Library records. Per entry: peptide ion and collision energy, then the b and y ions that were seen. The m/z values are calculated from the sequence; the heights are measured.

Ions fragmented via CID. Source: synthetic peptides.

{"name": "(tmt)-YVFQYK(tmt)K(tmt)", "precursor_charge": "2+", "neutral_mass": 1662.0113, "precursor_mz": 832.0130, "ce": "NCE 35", "mz": [376.276, 393.234, 492.302, 512.831, 586.366, 635.900, 639.370, 644.379, 733.534, 767.429, 896.597, 930.492, 1024.656, 1171.724, 1270.792, 1287.750], "intensity": [0.30, 0.56, 0.53, 0.09, 0.25, 0.45, 0.35, 0.40, 0.43, 0.81, 0.55, 0.19, 0.37, 1.00, 0.54, 0.27], "annotation": ["y1", "b1", "b2", "y4 2+", "y5 2+", "y6 2+", "b3", "b6 2+", "y2", "b4", "y3", "b5", "y4", "y5", "y6", "b6"]}

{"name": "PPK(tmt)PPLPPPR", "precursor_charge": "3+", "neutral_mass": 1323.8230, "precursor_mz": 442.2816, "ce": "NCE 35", "mz": [175.119, 195.113, 233.642, 272.172, 276.689, 290.184, 325.215, 338.711, 369.224, 373.742, 387.237, 430.284, 466.277, 478.810, 527.337, 552.371, 565.866, 575.863, 579.361, 614.392, 676.414, 773.467, 859.560], "intensity": [0.05, 0.04, 0.07, 0.02, 0.23, 0.01, 0.21, 0.05, 0.06, 0.06, 1.00, 0.86, 0.58, 0.09, 0.08, 0.23, 0.23, 0.04, 0.05, 0.27, 0.16, 0.12, 0.01], "annotation": ["y1", "b2", "y4 2+", "y2", "b3 2+", "y5 2+", "b4 2+", "y6 2+", "y3", "b5 2+", "y7 2+", "b6 2+", "y4", "b7 2+", "b8 2+", "b3", "y8 2+", "b9 2+", "y5", "y9 2+", "y6", "y7", "b6"]}

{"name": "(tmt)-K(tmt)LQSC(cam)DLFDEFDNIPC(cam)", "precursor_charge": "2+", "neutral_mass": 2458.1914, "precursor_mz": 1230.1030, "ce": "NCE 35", "mz": [587.428, 700.512, 725.910, 783.424, 828.571, 847.945, 921.479, 978.992, 1036.014, 1075.633, 1092.556, 1141.082, 1190.660, 1303.744, 1450.813, 1565.840, 1694.882, 1956.978], "intensity": [0.02, 0.01, 0.02, 0.12, 0.02, 0.08, 0.05, 0.19, 0.83, 0.01, 1.00, 0.01, 0.08, 0.02, 0.03, 0.05, 0.02, 0.01], "annotation": ["b1", "b2", "b8 2+", "b9 2+", "b3", "b10 2+", "b11 2+", "b12 2+", "b13 2+", "b5", "b14 2+", "b15 2+", "b6", "b7", "b8", "b9", "b10", "b12"]}

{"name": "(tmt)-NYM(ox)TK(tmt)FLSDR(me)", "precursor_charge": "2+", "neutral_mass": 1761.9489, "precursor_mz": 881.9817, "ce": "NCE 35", "mz": [304.162, 344.213, 391.194, 504.278, 504.806, 507.276, 555.329, 556.812, 628.847, 630.347, 651.346, 654.312, 686.889, 710.379, 730.405, 787.918, 1008.604, 1109.652, 1112.617, 1256.687, 1372.770, 1419.750, 1459.802, 1574.829], "intensity": [0.02, 0.12, 0.06, 0.04, 0.04, 0.08, 0.04, 0.04, 0.02, 0.03, 0.11, 0.16, 0.04, 0.09, 0.03, 0.85, 0.06, 0.09, 0.07, 0.03, 0.01, 0.04, 0.02, 1.00], "annotation": ["y2", "b1", "y3", "y4", "y6 2+", "b2", "y7 2+", "b5 2+", "y8 2+", "b6 2+", "y5", "b3", "b7 2+", "y9 2+", "b8 2+", "b9 2+", "y6", "y7", "b5", "y8", "b7", "y9", "b8", "b9"]}

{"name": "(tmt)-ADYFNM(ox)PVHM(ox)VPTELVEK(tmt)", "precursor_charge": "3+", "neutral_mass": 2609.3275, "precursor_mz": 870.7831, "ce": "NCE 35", "mz": [376.276, 416.234, 505.318, 522.811, 604.387, 660.816, 714.392, 717.471, 726.366, 734.334, 783.868, 812.453, 840.409, 846.513, 947.561, 987.444, 1044.614, 1053.516, 1098.057, 1118.037, 1143.682, 1183.566], "intensity": [0.13, 0.17, 0.09, 0.04, 0.13, 0.22, 0.13, 0.09, 0.04, 0.43, 0.70, 0.09, 0.09, 0.13, 0.04, 0.13, 1.00, 0.09, 0.09, 0.13, 0.17, 0.13], "annotation": ["y1", "b2", "y2", "y7 2+", "y3", "b9 2+", "y10 2+", "y4", "b4", "b10 2+", "b11 2+", "y12 2+", "b5", "y5", "y6", "b6", "y7", "b16 2+", "y16 2+", "b17 2+", "y8", "b8"]}